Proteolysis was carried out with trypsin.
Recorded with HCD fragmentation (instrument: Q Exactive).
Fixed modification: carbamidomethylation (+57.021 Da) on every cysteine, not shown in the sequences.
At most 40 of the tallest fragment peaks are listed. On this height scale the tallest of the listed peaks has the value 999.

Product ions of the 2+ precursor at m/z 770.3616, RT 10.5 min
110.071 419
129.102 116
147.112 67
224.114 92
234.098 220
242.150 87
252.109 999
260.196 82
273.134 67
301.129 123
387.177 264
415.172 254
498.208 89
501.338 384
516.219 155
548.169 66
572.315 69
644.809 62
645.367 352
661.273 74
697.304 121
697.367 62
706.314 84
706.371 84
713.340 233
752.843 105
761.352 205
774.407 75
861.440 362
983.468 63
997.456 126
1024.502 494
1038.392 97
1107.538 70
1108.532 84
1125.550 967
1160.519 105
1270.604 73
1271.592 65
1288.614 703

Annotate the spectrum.
147.112 y1 +K, 645.367 y5, 774.407 y6 +E, 861.440 y7 +S, 1024.502 y8 +Y, 1125.550 y9 +T, 1288.614 y10 +Y, 644.809 y10²⁺, 713.340 y11²⁺ +H, 252.109 b3 +GGH, 415.172 b4 +Y, 516.219 b5 +T, 697.304 b12²⁺, 129.102 y1-H2O, 1107.538 y9-H2O, 1108.532 y9-NH3, 1270.604 y10-H2O, 1271.592 y10-NH3, 234.098 b3-H2O, 498.208 b5-H2O, 661.273 b6-H2O, 224.114 a3, 387.177 a4, 761.352 p-H2O²⁺, 273.134 internal HY-CO, 301.129 internal HY, 110.071 imm(H)

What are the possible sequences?
- GGHYTYSENRVEK [0.99]